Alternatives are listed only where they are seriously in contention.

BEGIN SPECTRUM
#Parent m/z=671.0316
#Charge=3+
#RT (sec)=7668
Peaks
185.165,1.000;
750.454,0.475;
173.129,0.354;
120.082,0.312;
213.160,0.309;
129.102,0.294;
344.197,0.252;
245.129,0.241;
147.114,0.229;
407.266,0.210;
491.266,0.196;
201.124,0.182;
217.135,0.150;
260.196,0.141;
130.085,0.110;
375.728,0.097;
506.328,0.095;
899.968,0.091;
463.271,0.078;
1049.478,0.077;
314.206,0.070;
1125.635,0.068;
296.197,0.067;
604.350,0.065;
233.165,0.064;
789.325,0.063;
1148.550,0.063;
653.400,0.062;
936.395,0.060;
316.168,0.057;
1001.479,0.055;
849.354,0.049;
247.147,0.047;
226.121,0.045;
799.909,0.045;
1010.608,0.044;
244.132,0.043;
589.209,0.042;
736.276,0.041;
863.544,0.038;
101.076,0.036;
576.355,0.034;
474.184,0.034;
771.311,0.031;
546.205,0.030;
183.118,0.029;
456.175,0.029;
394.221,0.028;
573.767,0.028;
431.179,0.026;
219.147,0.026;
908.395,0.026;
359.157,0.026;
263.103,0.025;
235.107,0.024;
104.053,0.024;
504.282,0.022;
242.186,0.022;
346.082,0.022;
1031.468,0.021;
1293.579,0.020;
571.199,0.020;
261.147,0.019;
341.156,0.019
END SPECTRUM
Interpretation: LVTVDDDKDFIPFVFIK (confidence 50%); alternatively LVTVDDDKDFLPFVFIK (confidence 50%)
Observed mass: 2010.073 Da
Labelled peaks (best match): 120.082 imm F | 129.102 y1-H2O | 130.085 y1-NH3 | 147.114 y1 | 173.129 int VT-CO | 185.165 a2 | 201.124 int VT | 213.160 b2 | 217.135 int PF-CO | 235.107 int DF-CO | 242.186 y2-H2O | 244.132 int DK | 245.129 int PF | 260.196 y2 | 263.103 int DF | 296.197 b3-H2O | 314.206 b3 | 344.197 int PFV | 359.157 int DDK | 375.728 y6^2+ | 407.266 y3 | 431.179 int TVDD | 474.184 int DDDK | 491.266 int PFVF | 504.282 int KDFI | 506.328 y4 | 604.350 int PFVFI | 653.400 y5 | 750.454 y6 | 799.909 y13^2+ | 863.544 y7 | 899.968 y15^2+ | 1001.479 b9 | 1010.608 y8 | 1125.635 y9 | 1148.550 b10

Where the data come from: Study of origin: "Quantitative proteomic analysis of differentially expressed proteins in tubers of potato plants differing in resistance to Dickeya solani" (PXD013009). This sample is of Solanum tuberosum origin. Recorded for this sample: material: tuber tissue. Cleavage enzyme: trypsin. The experiment used Q Exactive as its mass spectrometer.